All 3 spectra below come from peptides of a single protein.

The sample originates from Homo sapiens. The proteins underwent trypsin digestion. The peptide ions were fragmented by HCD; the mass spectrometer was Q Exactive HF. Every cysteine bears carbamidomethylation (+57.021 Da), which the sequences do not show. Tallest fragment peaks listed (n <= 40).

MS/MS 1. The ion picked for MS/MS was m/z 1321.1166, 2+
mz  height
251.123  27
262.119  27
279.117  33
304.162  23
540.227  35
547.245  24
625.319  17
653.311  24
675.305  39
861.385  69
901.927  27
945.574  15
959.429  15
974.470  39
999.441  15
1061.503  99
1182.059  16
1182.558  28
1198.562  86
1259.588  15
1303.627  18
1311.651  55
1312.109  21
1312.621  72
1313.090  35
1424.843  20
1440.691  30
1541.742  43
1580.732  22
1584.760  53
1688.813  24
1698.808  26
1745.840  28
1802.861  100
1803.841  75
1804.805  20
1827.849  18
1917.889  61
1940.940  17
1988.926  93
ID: FMFNIADGGFTELHSLWQNEER 99%
Explained peaks:
mz,ion
251.123,a2
262.119,internal-FN
279.117,b2
304.162,y2
540.227,b4
547.245,y4
625.319,a5
653.311,b5
675.305,y5
861.385,y6
901.927,y15²⁺
959.429,y16²⁺
974.470,y7
1061.503,y8
1182.059,y20²⁺
1182.558,y20²⁺ isotope
1198.562,y9
1311.651,y10
1312.109,prec-H2O²⁺
1312.621,prec-NH3²⁺
1440.691,y11
1541.742,y12
1580.732,b14
1688.813,y13
1745.840,y14
1802.861,y15
1917.889,y16
1988.926,y17

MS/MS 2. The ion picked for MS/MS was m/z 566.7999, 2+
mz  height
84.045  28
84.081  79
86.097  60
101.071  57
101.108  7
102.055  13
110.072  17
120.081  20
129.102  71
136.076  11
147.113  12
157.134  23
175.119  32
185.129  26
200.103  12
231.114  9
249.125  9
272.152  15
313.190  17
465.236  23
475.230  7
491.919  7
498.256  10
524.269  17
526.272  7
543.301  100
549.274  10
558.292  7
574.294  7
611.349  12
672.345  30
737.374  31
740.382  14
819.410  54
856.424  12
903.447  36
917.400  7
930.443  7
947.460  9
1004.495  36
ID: KTYEIWHR 99%
Explained peaks:
mz,ion
84.045,imm(E-H2O)
84.081,imm(K-NH3)
86.097,imm(L/I)
101.108,a1
102.055,imm(E)
110.072,imm(H)
136.076,imm(Y)
175.119,y1
498.256,y3
558.292,prec-NH3²⁺
611.349,y4
740.382,y5
903.447,y6
1004.495,y7

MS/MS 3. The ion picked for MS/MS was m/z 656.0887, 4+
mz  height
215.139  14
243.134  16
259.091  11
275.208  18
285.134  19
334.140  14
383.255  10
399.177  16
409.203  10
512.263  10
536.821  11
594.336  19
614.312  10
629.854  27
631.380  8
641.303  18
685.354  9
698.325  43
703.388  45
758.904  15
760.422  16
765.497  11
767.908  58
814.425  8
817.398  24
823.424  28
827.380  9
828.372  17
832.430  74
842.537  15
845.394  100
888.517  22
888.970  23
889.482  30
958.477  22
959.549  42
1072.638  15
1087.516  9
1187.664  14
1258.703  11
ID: FHNLEGFLEEFADIAKEDQIKK 99%
Explained peaks:
mz,ion
215.139,internal-LE-CO
243.134,internal-LE
259.091,internal-EE
275.208,y2
285.134,b2
334.140,internal-EGF
399.177,b3
512.263,b4
536.821,y9²⁺
594.336,y10²⁺
629.854,y11²⁺
631.380,y5
641.303,b5
698.325,b6
703.388,y12²⁺
758.904,y13-H2O²⁺
760.422,y6
767.908,y13²⁺
817.398,a7
823.424,y14-H2O²⁺
827.380,b7-H2O
828.372,b7-NH3
832.430,y14²⁺
845.394,b7
888.517,y7
888.970,y15²⁺
958.477,b8
959.549,y8
1072.638,y9
1087.516,b9
1187.664,y10
1258.703,y11

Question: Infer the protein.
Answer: Chromodomain-helicase-DNA-binding protein 4 (CHD4, Q14839).